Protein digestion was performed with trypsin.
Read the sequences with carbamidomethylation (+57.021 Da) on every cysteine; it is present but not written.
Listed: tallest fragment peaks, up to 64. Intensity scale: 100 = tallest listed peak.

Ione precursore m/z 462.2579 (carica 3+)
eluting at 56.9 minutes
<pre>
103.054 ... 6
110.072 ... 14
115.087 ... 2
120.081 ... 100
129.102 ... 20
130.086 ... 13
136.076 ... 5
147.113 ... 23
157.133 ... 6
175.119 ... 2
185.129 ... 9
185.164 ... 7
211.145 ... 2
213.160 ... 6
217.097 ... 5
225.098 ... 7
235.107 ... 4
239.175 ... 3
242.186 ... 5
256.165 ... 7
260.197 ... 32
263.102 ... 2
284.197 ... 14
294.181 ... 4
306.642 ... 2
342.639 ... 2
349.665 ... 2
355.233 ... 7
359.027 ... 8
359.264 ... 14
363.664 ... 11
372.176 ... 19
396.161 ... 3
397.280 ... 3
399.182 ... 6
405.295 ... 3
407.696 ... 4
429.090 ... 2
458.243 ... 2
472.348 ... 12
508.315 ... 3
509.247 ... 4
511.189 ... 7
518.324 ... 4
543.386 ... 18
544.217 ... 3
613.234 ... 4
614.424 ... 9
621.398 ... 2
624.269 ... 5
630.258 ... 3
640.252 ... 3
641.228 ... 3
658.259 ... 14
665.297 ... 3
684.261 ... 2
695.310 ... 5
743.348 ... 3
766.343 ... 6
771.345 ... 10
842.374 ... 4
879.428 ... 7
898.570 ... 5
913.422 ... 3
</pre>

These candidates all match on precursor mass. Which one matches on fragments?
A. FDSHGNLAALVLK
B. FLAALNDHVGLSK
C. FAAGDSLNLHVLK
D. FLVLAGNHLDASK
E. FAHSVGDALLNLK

FDSHGNLAALVLK, choice A.

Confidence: 0.99
Annotation: 147.113 is y1, 260.197 is y2, 359.264 is y3, 472.348 is y4, 543.386 is y5, 614.424 is y6, 898.570 is y9, 518.324 is y10++, 263.102 is b2, 544.217 is b5, 658.259 is b6, 771.345 is b7, 842.374 is b8, 913.422 is b9, 129.102 is y1-H2O, 130.086 is y1-NH3, 242.186 is y2-H2O, 640.252 is b6-H2O, 641.228 is b6-NH3, 235.107 is a2, 630.258 is a6, 743.348 is a7, 157.133 is internal-LA-CO, 185.129 is internal-LA, 185.164 is internal-LV-CO, 213.160 is internal-LV, 225.098 is internal-SH, 256.165 is internal-LAA, 284.197 is internal-ALV, 355.233 is internal-AALV, 396.161 is internal-SHGN, 397.280 is internal-ALVL, 110.072 is immonium H, 120.081 is immonium F